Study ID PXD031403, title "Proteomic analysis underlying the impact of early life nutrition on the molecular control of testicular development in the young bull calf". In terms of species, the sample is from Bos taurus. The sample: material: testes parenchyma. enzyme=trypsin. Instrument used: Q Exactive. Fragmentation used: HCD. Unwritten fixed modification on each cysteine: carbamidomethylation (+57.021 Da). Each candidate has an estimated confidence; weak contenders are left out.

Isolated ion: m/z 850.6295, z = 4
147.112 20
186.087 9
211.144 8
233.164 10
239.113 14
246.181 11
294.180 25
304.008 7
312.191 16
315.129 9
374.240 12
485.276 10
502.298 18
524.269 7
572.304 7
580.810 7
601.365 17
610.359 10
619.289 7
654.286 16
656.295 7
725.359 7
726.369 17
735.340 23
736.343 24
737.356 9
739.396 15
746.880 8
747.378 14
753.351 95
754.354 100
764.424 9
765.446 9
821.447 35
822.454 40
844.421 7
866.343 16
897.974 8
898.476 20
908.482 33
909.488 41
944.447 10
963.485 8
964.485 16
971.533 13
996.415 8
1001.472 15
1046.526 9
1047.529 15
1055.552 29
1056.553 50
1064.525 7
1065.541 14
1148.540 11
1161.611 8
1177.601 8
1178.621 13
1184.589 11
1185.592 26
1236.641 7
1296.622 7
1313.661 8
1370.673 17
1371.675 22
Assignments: y1 at 147.112 | y6 at 619.289 | y9 at 944.447 | y10 at 1001.472 | y11 at 1148.540 | b18 2+ at 996.415 | y14-NH3 2+ at 753.351 | a2 at 233.164
Interpretation: LFPAGLDQTDMHGDSEYNIM[+15.9949]FGPDICGPGTK, 0.50; alternatively LFPAGLDQTDM[+15.9949]HGDSEYNIMFGPDICGPGTK, 0.10
Measured neutral mass: 3398.489 Da